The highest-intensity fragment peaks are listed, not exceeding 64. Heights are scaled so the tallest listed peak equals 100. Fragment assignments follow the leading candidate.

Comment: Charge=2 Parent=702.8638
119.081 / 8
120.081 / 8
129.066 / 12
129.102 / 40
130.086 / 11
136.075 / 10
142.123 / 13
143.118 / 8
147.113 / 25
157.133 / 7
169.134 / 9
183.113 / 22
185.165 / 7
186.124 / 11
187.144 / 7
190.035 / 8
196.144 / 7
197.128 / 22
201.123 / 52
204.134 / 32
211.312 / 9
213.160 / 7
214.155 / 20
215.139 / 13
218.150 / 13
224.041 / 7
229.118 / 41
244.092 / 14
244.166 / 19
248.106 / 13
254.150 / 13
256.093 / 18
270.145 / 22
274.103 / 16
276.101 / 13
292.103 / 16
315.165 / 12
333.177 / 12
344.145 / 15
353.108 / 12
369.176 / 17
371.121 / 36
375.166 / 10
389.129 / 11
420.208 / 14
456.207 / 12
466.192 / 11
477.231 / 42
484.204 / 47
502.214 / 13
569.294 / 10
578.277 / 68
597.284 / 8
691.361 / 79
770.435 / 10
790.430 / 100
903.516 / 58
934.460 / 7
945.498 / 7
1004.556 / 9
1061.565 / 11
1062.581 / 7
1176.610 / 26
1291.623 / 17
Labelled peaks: y1 +K (147.11), y2 +G (204.13), y3 +E (333.18), y4 +S (420.21), y5 +G (477.23), y6 +T (578.28), y7 +L (691.36), y8 +V (790.43), y9 +I (903.52), y10 +T (1004.56), y12 +DG (1176.61), b2 +LD (229.12), b3 +D (344.15), b5 +GT (502.21), y1-H2O (129.10), y1-NH3 (130.09), y2-H2O (186.12), y3-H2O (315.17), b5-H2O (484.20), b6-H2O (597.28), a2 (201.12), int IV-CO (185.17), int TI-CO (187.14), int TI-H2O (197.13), int IV (213.16), int TI (215.14), int DGT-H2O (256.09), int DGT (274.10), int DDGT (389.13)
Proposed sequence: LDDGTIVLTGSEGK - 99%
Mods: none | Elemental formula: C59H101N15O24 | Intensity explained: 65% | Bonds covered: 12 of 13 | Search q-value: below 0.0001

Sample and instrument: In terms of species, the sample is from Bacillus subtilis subsp. subtilis str. 168. Conditions of this sample: strain: 168. Digestion enzyme: trypsin. Run on Q Exactive.